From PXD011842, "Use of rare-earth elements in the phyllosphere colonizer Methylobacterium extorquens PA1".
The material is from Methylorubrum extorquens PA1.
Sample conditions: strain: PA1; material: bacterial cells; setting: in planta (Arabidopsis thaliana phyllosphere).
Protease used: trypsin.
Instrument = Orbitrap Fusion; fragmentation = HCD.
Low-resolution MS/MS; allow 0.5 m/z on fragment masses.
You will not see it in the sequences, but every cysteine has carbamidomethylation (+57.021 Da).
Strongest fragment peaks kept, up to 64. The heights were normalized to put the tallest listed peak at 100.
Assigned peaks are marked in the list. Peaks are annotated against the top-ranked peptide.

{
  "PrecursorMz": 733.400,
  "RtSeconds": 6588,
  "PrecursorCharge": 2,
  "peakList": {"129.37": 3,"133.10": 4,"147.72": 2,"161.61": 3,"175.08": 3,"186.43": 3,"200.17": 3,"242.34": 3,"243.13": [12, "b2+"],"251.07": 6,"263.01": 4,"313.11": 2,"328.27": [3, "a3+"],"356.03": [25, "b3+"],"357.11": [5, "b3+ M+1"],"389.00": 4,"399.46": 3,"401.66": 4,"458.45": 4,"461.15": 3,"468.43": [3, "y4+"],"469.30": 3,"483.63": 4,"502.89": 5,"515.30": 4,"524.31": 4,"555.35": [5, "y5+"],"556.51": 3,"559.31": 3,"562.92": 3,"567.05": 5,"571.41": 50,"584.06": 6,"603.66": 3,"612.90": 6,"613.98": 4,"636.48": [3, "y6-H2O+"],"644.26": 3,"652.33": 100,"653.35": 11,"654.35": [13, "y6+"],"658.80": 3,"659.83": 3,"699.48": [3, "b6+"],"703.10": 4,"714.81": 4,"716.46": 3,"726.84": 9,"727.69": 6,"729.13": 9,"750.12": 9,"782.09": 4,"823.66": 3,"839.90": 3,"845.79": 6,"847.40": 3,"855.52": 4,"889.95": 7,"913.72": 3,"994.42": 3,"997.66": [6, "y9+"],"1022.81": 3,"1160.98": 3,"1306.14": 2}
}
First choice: (+43.01)-AQLLETLVSYTGK
Match probability: 40%
Neutral mass: 1464.785 Da